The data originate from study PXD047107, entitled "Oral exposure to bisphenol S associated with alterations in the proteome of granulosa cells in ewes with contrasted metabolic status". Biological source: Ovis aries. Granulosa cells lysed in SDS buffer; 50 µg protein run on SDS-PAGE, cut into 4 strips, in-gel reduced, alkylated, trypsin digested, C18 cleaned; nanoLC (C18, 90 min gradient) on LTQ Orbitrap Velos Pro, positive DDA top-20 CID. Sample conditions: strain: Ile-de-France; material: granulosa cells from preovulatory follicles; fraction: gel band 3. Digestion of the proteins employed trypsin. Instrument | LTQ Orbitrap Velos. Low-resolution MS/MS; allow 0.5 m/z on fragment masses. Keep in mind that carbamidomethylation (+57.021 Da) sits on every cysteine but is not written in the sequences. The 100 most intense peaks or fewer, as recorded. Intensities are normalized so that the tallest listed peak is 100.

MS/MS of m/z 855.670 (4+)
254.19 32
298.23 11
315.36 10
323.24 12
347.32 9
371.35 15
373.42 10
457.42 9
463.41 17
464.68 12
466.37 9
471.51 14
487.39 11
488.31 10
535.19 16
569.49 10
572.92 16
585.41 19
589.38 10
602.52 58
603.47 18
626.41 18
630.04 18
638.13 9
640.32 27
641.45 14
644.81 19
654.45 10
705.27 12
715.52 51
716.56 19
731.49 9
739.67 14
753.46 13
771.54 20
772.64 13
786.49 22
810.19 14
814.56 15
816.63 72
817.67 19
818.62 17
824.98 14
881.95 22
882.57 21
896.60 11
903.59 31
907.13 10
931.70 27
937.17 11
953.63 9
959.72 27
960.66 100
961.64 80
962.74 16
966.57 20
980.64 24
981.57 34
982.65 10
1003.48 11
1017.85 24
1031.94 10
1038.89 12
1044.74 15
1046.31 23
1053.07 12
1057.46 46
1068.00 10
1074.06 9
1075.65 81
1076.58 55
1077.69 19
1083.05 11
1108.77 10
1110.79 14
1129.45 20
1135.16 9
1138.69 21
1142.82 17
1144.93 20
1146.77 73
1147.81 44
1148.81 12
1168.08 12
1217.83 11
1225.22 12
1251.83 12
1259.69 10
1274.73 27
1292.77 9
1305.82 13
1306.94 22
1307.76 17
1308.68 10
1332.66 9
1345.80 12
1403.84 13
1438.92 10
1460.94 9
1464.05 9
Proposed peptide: ATVVCLISDFYPGSVNVVWKADGSTINQNVK with a calcium ion in place of two protons (+37.947 Da) (unlocalised)
Estimated probability: 0.90
Could also be: none
Protein match: Ig-like domain-containing protein (JEQ12_007521, A0A836CU14) | Residues: 373-403 | Taxon: Ovis aries
Assigned peaks: 254.19 b3-H2O, 371.35 b4, 585.41 y5-NH3, 602.52 y5, 603.47 y5 13C, 626.41 b6-H2O, 638.13 y12++, 715.52 y6, 716.56 y6 13C, 816.63 y7, 817.67 y7 13C, 903.59 y8, 960.66 y9, 1057.46 y20++, 1075.65 y10, 1076.58 y10 13C, 1138.69 y21++, 1146.77 y11, 1147.81 y11 13C, 1274.73 y12, 1460.94 y13